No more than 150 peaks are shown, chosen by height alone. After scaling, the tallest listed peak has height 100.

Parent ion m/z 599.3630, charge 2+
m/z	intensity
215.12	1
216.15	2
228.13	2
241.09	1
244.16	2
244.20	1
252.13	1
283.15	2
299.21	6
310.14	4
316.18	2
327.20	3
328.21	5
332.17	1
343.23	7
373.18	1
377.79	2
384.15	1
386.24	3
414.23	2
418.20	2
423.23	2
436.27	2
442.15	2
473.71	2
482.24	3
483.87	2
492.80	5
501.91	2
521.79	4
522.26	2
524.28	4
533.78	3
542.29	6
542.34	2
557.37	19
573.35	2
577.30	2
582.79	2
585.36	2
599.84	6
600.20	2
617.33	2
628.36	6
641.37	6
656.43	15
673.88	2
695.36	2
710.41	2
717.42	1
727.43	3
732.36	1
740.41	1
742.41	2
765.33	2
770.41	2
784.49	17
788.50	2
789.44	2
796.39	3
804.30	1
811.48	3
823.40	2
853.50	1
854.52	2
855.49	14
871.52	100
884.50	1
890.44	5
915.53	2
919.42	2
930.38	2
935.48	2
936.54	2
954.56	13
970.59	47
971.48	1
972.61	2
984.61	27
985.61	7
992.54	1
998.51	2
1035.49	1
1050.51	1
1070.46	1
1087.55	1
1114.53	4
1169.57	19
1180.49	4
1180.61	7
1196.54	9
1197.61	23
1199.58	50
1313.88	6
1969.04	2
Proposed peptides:
  GGIVSQVK(+86.04)VPK: highly likely, 90%
Mods: hydroxyisobutyrylation on K8
Elemental formula: C54H96N14O16
Calculated monoisotopic mass: 1196.7129 Da
Precursor mass error: -1.2 ppm
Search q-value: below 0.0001
Organism: Mus musculus
Precursor neutral mass: 1196.711 Da
Residues whose order the peaks leave open: P10-K11
Assigned peaks: 228.13 (b3) | 244.16 (y2) | 299.21 (a4) | 327.20 (b4) | 343.23 (y3) | 386.24 (a5) | 414.23 (b5) | 524.28 (b6-H2O) | 542.29 (b6) | 542.34 (y9++) | 557.37 (y4) | 641.37 (b7) | 656.43 (y5) | 784.49 (y6) | 853.50 (y7-H2O) | 855.49 (b8) | 871.52 (y7) | 936.54 (b9-H2O) | 954.56 (b9) | 970.59 (y8)

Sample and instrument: Organism: Mus musculus. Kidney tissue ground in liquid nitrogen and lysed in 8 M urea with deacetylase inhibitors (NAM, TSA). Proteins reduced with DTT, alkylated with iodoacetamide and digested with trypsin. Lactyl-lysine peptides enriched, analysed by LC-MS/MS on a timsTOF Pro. Recorded for this sample: material: kidney. The peptides result from digestion with trypsin. The instrument used was timsTOF Pro. Charge deconvolution was applied to those fragments whose charge was readable.